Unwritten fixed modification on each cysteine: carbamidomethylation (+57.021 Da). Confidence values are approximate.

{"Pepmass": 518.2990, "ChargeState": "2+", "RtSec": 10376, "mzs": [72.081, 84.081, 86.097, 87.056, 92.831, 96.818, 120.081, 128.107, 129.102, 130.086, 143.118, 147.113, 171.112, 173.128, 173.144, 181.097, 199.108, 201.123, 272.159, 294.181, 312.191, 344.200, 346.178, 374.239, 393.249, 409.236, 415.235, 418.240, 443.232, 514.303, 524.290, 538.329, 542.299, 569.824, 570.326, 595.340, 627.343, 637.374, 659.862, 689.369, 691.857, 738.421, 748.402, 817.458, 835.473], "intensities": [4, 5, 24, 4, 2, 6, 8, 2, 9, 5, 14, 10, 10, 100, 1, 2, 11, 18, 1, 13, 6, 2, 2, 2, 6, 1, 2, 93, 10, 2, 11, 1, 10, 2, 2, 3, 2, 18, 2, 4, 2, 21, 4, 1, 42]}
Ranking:
1. SIPTLMVFK [confident]
Formula: C49H82N10O12S; Matched intensity: 89%; Bond coverage: 7 of 8; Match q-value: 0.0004; Stretches of unproven order: S1-I2
Fragment matches: 72.081 immonium V, 84.081 immonium K-NH3, 86.097 immonium L/I, 120.081 immonium F, 129.102 y1-H2O, 130.086 y1-NH3, 147.113 y1, 171.112 int(PT-CO), 173.128 a2, 181.097 int(PT-H2O), 199.108 int(PT), 201.123 b2, 294.181 y2, 312.191 int(IPT), 344.200 int(LMV), 346.178 int(TLM), 393.249 y3, 409.236 y7-H2O²⁺, 418.240 y7²⁺, 443.232 int(PTLM), 524.290 y4, 542.299 int(PTLMV), 637.374 y5, 689.369 int(PTLMVF), 738.421 y6, 817.458 y7-H2O, 835.473 y7

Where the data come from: Sample details: organism: Synechococcus; treatment: uninfected. Protease used: trypsin. These are HCD spectra acquired on Q Exactive.